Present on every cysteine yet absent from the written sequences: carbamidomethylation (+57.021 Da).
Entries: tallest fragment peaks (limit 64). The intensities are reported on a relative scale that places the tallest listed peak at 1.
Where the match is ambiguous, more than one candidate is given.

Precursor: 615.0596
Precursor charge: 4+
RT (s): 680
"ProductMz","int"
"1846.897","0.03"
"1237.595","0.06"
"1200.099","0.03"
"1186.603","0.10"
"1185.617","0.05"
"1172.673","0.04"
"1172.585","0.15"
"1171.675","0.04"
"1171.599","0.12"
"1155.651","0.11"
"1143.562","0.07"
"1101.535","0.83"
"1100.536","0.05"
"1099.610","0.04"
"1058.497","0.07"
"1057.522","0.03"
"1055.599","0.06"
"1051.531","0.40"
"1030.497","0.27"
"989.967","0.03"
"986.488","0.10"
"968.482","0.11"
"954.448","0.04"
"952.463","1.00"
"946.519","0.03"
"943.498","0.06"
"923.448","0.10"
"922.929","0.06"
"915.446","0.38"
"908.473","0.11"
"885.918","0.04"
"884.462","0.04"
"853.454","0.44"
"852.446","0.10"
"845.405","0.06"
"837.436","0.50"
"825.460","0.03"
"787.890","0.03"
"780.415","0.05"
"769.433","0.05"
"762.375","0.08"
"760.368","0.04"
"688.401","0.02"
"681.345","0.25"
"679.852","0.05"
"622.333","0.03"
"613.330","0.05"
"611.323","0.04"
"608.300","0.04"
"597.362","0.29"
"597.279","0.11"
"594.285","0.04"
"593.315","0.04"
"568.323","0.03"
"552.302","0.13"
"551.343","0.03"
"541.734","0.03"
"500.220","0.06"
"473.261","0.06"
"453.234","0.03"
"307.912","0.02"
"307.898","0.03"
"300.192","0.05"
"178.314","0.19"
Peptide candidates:
  VGNPLDRDTDHGPQNHHAHLVK: fairly high
Monoisotopic mass: 2456.2058 Da | Precursor error: +1.4 ppm | Bond coverage: 13 of 21 | Protein match: Cytosolic 10-formyltetrahydrofolate dehydrogenase (ALDH1L1, O75891) | Neutral mass: 2456.209 Da
Peak assignments:
z5+: 551.343
z11++: 611.323
c6+: 613.330
z12++: 679.852
z6+: 688.401
c14++: 760.368
z20+++: 762.375
c7+: 769.433
z14++: 787.890
z7+: 825.460
z15++: 845.405
c8+: 884.462
c16++: 885.918
z16++: 923.448
c17++: 954.448
b9+: 968.482
c18++: 989.967
c19++: 1058.497
c10+: 1100.536
c11+: 1237.595

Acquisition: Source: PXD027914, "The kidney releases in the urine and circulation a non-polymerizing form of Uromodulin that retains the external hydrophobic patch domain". Organism: Homo sapiens. Recorded for this sample: method: Orbitrap Fusion Lumos, trypsin digest, EThcD. The peptides come from proteins digested with trypsin. Fragmentation type: EThcD.